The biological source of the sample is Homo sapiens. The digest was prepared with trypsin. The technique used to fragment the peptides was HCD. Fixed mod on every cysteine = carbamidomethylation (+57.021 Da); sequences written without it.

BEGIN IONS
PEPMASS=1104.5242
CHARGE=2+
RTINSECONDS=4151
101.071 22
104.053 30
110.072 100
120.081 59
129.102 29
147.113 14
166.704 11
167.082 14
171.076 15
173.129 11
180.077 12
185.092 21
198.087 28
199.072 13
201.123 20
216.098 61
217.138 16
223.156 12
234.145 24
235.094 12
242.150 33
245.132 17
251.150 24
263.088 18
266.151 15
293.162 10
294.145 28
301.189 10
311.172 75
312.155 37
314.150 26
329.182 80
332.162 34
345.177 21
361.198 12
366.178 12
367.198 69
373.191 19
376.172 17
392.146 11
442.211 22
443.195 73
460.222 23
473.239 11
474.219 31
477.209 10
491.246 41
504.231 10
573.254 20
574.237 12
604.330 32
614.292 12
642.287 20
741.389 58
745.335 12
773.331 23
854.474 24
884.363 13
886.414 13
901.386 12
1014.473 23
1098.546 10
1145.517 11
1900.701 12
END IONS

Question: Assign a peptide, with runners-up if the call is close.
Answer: QSLMMLQMFEDLHIQESK
Probability correct: 0.99

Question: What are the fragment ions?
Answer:
101.07: a1
104.05: imm(M)
110.07: imm(H)
120.08: imm(F)
129.10: y1-H2O
147.11: y1
173.13: internal-SL-CO
198.09: b2-H2O
199.07: b2-NH3
201.12: internal-SL
216.10: b2
217.14: internal-LM-CO
223.16: internal-LH-CO
234.15: y2
235.09: internal-MM-CO
242.15: internal-LQ
245.13: internal-LM
251.15: internal-LH
263.09: internal-MM
301.19: a3
311.17: b3-H2O
312.16: b3-NH3
329.18: b3
332.16: internal-SLM
345.18: y3-H2O
366.18: internal-DLH
373.19: internal-MLQ
376.17: internal-LMM
392.15: internal-FED
442.21: b4-H2O
443.20: b4-NH3
460.22: b4
473.24: y4-H2O
474.22: y4-NH3
491.25: y4
504.23: internal-MMLQ
573.25: b5-H2O
574.24: b5-NH3
604.33: y5
741.39: y6
854.47: y7
1098.55: y9

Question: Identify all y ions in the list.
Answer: y1, y2, y4, y5, y6, y7 and y9.

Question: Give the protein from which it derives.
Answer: Multimerin-1 (MMRN1, Q13201), residues 556 to 573.